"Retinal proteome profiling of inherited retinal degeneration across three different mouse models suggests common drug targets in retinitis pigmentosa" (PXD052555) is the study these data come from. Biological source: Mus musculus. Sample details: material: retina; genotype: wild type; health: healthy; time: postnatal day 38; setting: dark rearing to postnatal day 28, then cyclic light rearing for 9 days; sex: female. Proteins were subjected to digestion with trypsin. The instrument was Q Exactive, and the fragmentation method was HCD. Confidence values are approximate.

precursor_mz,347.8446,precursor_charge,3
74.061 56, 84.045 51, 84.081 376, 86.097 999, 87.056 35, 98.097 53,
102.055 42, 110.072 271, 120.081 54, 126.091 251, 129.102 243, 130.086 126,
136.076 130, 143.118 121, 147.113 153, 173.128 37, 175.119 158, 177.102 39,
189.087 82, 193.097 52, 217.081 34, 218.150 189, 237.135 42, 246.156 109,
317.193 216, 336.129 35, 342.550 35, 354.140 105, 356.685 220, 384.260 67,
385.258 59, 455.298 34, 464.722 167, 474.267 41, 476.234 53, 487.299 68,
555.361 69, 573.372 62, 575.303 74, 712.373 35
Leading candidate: ISEHVEEAK (confidence 99%)
Mass error: -1.8 ppm; Neutral mass: 1040.512 Da
Identified fragments:
86.097 → imm. L/I
84.081 → imm. K-NH3
110.072 → imm. H
129.102 → y1-H2O
356.685 → y6^2
218.150 → y2
464.722 → y8^2
147.113 → y1
130.086 → y1-NH3
354.140 → SEH internal
189.087 → SE-CO internal
575.303 → y5
74.061 → y1^2
476.234 → y4
84.045 → imm. E-H2O
237.135 → HV internal
102.055 → imm. E
173.128 → a2
336.129 → SEH-H2O internal
217.081 → SE internal